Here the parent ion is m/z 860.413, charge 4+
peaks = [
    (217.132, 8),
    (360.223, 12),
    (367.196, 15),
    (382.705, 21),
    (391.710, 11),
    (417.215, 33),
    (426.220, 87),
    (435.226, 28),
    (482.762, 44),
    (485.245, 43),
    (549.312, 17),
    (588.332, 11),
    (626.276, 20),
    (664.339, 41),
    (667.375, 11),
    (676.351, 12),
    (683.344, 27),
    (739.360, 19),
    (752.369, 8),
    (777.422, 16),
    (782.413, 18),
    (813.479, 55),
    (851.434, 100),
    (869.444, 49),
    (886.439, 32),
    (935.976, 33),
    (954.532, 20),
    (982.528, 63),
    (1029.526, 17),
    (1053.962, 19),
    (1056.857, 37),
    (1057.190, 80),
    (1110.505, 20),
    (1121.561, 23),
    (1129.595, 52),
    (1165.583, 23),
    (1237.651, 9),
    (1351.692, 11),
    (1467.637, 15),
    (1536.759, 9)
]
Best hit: SYDITHFEPYVDPHFEQIVTDQIDFLNR (confidence 60%); or something unlisted (confidence 40%)
Precursor neutral mass: 3437.623 Da
Fragment ions:
y14(2+): 869.444
y5: 664.339
y9: 1121.561
y4: 549.312
y6: 777.422
b12: 1467.637

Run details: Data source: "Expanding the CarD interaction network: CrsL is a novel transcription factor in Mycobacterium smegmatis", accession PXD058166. The material is from Mycolicibacterium smegmatis. Sample conditions: material: cells; genotype: ApeB-FLAG; treatment: anhydrotetracycline induction; dose: 10 ng/mL anhydrotetracycline; time: stationary phase (24 h); medium: Middlebrook 7H9 with 0.2% glycerol and 0.05% Tween 80; extract: anti-FLAG immunoprecipitation eluate. The digestion used trypsin. These are HCD spectra acquired on Orbitrap Fusion Lumos.